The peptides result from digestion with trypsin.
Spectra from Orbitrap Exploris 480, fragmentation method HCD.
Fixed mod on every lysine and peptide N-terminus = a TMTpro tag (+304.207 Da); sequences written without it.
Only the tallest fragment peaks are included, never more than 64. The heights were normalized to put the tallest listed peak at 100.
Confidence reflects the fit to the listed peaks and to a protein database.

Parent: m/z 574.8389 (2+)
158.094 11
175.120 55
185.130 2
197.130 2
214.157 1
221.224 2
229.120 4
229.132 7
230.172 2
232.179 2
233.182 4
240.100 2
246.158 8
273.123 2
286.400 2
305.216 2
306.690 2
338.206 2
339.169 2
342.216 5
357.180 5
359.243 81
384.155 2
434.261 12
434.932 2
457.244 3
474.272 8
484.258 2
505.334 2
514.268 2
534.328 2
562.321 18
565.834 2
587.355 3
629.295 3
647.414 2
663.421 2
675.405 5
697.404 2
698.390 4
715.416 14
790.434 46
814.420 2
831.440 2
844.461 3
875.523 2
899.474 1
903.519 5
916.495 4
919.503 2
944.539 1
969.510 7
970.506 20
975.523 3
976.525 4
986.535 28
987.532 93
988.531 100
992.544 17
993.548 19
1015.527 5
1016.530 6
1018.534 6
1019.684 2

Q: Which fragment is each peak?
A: y1-17 (158.09), y1 (175.12), LA internal (185.13), ID internal (229.12), y2-17 (229.13), y2 (246.16), tag ion (305.22), y3-17 (342.22), QID internal (357.18), y3 (359.24), b1 (434.26), y4-17 (457.24), y4 (474.27), a2 (534.33), b2 (562.32), p-18^2+ (565.83), y5 (587.36), a3 (647.41), b3 (675.41), y6-18 (697.40), y6-17 (698.39), y6 (715.42), b4 (790.43), a5 (875.52), b5 (903.52)

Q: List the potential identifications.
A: EQIDLAR 0.99

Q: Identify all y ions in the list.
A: y1, y2, y3, y4, y5 and y6.